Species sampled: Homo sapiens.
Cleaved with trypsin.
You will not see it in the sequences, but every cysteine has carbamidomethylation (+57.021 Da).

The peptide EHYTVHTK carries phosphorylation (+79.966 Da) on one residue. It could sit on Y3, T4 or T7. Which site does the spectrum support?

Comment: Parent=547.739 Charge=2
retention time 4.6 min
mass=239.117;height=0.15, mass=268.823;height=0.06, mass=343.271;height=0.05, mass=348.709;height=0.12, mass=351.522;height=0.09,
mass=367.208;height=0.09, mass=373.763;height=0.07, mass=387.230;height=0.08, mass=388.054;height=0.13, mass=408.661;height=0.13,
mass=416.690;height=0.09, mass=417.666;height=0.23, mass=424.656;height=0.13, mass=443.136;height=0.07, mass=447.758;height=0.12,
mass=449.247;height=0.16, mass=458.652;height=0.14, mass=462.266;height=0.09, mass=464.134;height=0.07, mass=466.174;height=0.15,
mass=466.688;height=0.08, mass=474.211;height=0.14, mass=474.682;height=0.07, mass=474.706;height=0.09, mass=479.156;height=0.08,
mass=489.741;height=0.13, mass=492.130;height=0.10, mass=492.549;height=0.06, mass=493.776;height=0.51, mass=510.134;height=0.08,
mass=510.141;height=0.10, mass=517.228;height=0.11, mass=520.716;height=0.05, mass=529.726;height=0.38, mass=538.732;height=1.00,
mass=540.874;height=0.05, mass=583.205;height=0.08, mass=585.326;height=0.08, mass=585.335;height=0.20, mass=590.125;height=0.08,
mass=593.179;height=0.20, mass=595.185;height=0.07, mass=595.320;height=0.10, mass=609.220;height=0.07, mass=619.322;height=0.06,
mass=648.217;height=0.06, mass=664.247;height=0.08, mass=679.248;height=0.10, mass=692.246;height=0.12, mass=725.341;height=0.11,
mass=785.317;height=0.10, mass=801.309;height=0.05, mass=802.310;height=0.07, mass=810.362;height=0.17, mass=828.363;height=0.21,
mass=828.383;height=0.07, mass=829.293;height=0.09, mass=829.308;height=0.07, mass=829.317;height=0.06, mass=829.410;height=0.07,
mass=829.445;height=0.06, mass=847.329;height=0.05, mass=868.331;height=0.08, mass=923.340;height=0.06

EHY[Phospho]TVHTK, with Y3 as the site. The ions b3 at 510.141 and y5 at 585.335 fit Y3 and not T4. Fits Y3, not T7: b3 at 510.141, y5 at 585.335 and b6 at 847.329.

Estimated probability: 99%
Annotated peaks: 239.117 a2, 367.208 y3-H2O, 474.211 y7-H2O 2+, 474.682 b7 2+, 474.706 y7-NH3 2+, 492.130 b3-H2O, 510.141 b3, 538.732 p-H2O 2+, 585.335 y5, 593.179 b4-H2O, 692.246 b5-H2O, 810.362 y6-H2O, 828.363 y6, 829.308 b6-H2O, 847.329 b6